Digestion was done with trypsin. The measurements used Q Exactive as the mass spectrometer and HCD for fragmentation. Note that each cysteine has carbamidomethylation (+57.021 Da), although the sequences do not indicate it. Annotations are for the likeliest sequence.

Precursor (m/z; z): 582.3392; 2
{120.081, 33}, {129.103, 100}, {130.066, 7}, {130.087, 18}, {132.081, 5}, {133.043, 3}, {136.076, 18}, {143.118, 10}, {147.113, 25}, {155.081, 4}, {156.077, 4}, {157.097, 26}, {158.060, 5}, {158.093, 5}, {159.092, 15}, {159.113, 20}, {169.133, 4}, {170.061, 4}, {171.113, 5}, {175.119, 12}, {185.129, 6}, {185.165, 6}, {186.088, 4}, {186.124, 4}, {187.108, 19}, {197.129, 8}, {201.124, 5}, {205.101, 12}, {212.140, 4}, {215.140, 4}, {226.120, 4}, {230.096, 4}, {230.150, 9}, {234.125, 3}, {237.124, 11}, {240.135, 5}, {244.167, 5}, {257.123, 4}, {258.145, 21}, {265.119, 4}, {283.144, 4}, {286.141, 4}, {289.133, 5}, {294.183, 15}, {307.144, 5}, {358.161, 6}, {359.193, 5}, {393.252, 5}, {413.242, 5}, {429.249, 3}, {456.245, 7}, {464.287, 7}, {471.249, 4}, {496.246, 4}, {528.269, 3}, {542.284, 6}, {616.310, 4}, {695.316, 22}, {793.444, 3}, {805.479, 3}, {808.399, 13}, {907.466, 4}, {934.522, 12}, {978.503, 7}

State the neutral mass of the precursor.
1162.664 Da, found by subtracting 1.00728 from the m/z and multiplying the difference by 2.

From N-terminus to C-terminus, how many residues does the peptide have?
It has 10 residues.

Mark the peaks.
y1+ = 147.11, y2+ = 294.18, y3+ = 393.25, y4+ = 464.29, y7+ = 805.48, y8+ = 934.52, b2+ = 230.15, b3+ = 359.19, y1-H2O+ = 129.10, y1-NH3+ = 130.09, b2-H2O+ = 212.14, int(EDL) = 358.16, int(DLIA) = 413.24, int(EDLI) = 471.25, Imm-F = 120.08

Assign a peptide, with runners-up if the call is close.
* TKEDLIAVFK 0.99